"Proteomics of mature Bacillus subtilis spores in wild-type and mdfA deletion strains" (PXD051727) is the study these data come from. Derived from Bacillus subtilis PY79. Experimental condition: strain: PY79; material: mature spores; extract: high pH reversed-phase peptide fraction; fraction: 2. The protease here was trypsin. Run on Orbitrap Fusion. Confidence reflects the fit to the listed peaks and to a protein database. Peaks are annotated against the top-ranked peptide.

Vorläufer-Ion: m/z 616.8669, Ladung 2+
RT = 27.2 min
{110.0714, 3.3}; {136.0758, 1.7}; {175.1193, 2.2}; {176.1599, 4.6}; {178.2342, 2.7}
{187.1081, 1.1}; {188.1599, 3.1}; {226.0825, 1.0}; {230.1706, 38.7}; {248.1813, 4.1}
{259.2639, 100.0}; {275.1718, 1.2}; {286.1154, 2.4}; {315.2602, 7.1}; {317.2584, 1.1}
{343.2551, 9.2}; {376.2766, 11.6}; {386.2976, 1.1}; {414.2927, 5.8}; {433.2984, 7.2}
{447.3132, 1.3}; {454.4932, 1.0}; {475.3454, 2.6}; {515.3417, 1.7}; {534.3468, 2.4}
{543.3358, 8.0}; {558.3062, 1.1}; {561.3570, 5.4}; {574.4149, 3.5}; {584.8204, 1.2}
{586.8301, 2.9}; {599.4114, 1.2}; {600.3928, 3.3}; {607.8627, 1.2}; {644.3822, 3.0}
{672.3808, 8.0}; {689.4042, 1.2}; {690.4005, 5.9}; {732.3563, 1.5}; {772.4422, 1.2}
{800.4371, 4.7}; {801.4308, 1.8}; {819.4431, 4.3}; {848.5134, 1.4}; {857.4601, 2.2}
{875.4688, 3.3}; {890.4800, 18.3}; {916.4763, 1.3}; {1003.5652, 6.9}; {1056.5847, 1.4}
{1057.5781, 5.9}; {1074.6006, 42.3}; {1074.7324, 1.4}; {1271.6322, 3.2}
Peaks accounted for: intact tag at 230.1706, a1 at 315.2602, b1 at 343.2551, y1 at 376.2766, a2 at 386.2976, b2 at 414.2927, y2 at 433.2984, a3 at 515.3417, b3 at 543.3358, y3 at 561.3570, precursor-H2O++ at 607.8627, a4 at 644.3822, b4 at 672.3808, y4 at 690.4005, a5 at 772.4422, b5 at 800.4371, y5-H2O at 801.4308, y5 at 819.4431, b6 at 857.4601, y6 at 890.4800
Likeliest peptide: [TMT6plex]-IAEEQGK[TMT6plex], near certain
Modifications: a TMT 6/10/11-plex tag on the N-terminus and a TMT 6/10/11-plex tag on K7; Formula: C48[13C]8H95N11[15N]2O17; Theoretical neutral mass: 1231.7178 Da; Mass error: +1.2 ppm; Bond coverage: 6 of 6; Protein: Isocitrate dehydrogenase [NADP] (icd, P39126); Location: 257-263; Protein's organism: Bacillus subtilis; Order taken from the database: none